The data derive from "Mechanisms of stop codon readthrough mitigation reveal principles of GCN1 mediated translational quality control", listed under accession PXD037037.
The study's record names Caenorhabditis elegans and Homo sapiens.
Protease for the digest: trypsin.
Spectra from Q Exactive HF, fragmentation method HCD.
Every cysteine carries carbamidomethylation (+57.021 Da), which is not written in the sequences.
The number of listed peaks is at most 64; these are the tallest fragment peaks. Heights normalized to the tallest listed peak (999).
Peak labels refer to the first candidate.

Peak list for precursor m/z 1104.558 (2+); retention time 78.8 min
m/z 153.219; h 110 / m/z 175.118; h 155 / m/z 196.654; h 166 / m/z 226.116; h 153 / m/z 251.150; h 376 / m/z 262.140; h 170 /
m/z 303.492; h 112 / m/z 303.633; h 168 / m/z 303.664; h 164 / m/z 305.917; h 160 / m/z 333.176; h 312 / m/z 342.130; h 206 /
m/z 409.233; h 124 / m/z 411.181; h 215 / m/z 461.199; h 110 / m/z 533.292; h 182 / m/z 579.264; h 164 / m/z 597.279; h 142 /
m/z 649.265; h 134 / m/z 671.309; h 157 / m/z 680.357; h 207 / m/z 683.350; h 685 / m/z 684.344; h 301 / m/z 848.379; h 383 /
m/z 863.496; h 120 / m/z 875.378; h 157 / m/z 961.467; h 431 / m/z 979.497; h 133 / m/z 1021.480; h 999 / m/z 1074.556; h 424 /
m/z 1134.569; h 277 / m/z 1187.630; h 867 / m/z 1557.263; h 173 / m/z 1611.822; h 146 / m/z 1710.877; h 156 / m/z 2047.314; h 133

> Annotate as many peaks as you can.
y2 = 262.140; y3 = 333.176; y5 = 533.292; y6 = 680.357; y9 = 1021.480; y10 = 1134.569; y14 = 1611.822; y17++ = 979.497; b2 = 251.150; b3 = 411.181; b5 = 597.279; b7 = 848.379; b8 = 961.467; b9 = 1074.556; b10 = 1187.630; b5-H2O = 579.264; int. PED = 342.130

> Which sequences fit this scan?
IHCSVHNIIIPEDFSIADK
How sure: 99%

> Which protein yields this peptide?
Dimethyladenosine transferase (DIMT1, Q9UNQ2, Homo sapiens), residues 257 to 275.